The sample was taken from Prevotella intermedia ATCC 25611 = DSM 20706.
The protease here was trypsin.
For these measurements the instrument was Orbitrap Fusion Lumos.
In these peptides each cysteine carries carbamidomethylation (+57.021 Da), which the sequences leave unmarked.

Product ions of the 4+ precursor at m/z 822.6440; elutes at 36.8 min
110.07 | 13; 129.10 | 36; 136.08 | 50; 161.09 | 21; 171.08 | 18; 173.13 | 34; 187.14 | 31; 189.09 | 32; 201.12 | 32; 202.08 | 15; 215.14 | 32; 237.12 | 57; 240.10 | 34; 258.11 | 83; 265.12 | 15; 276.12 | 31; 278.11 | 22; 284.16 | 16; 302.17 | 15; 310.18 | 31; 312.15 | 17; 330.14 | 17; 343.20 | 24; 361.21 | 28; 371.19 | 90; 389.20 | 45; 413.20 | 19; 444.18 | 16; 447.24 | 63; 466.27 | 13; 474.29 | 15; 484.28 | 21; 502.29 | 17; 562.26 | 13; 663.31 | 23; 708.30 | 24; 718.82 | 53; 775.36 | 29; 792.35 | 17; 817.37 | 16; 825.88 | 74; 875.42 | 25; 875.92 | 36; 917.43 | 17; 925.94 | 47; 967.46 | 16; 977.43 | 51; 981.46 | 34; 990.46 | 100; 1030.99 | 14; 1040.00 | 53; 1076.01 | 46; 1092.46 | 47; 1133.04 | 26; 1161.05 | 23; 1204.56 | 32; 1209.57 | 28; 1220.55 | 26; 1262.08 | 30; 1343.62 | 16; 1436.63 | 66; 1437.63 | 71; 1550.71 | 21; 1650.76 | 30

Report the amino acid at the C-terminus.
Lysine, written K.

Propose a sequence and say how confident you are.
TSSIITYNSGNAVETVTISEKDGQETDHYK
Est. probability: 0.99

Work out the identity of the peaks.
990.46 is y17++, 371.19 is b4-H2O, 258.11 is b3-H2O, 825.88 is y14++, 1437.63 is y12 M+1, 1436.63 is y12, 447.24 is y3, 237.12 is TY-CO internal, 718.82 is y12++, 1040.00 is y18++, 977.43 is y8, 136.08 is imm. Y, 925.94 is y16++, 1092.46 is y9, 389.20 is b4, 129.10 is y1-H2O, 875.92 is y15++ M+1, 173.13 is SI-CO internal, 981.46 is y17-H2O++, 189.09 is b2, 215.14 is IT internal, 201.12 is SI internal, 1204.56 is y22++, 310.18 is y2, 276.12 is b3, 187.14 is IT-CO internal, 1650.76 is y14, 775.36 is y13++, 361.21 is a4, 1209.57 is b12, 1220.55 is y10, 875.42 is y15++, 663.31 is y5, 1161.05 is y21++, 278.11 is YN internal, 161.09 is a2, 484.28 is b5-H2O, 171.08 is b2-H2O, 502.29 is b5, 792.35 is y6, 330.14 is SGNA internal, 917.43 is y16-NH3++, 284.16 is TVT-H2O internal, 817.37 is y14-NH3++, 474.29 is a5, 265.12 is TY internal, 202.08 is NS internal, 302.17 is TVT internal, 1030.99 is y18-H2O++, 110.07 is imm. H, 562.26 is y4